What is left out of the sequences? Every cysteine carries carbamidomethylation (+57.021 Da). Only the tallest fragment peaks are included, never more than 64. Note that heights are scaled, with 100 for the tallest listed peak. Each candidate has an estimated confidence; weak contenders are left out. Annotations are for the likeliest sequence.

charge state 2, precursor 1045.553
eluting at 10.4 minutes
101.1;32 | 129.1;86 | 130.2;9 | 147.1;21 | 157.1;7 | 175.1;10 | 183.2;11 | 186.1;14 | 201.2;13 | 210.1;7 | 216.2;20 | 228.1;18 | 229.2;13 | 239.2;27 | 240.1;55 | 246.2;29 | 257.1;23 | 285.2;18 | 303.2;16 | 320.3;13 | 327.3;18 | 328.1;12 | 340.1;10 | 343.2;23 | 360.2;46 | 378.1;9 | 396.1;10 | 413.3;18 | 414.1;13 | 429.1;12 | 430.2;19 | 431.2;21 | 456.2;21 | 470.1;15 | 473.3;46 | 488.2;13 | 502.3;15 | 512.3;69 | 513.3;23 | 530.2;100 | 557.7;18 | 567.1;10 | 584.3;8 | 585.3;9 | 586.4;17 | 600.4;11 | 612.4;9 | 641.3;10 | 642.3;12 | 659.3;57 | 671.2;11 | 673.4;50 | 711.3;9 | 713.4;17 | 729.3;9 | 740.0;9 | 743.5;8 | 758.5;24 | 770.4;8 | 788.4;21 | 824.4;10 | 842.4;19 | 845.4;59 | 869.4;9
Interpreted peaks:
* 147.1 = y1
* 246.2 = y2
* 360.2 = y3
* 473.3 = y4
* 586.4 = y5
* 673.4 = y6
* 788.4 = y7
* 845.4 = y8
* 175.1 = b2
* 303.2 = b3
* 431.2 = b4
* 530.2 = b5
* 659.3 = b6
* 758.5 = b7
* 129.1 = y1-H2O
* 343.2 = y3-NH3
* 770.4 = y7-H2O
* 157.1 = b2-H2O
* 285.2 = b3-H2O
* 413.3 = b4-H2O
* 512.3 = b5-H2O
* 641.3 = b6-H2O
* 642.3 = b6-NH3
* 869.4 = b8-H2O
* 502.3 = a5
Rank 1: SSQKVEVETSGIGDSLLNVK
Match confidence: 0.99
PTMs: none; Cleavages seen: 14 of 19; Precursor neutral mass: 2089.091 Da

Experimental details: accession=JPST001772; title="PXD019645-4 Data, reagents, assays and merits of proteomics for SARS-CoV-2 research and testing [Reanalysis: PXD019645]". Cell lysates digested, fractionated, analysed by LC-MS/MS on an Orbitrap Fusion Lumos. Enzyme: trypsin. The mass spectrometer used for acquisition was Orbitrap Fusion Lumos. Fragment tolerance: 0.5 m/z.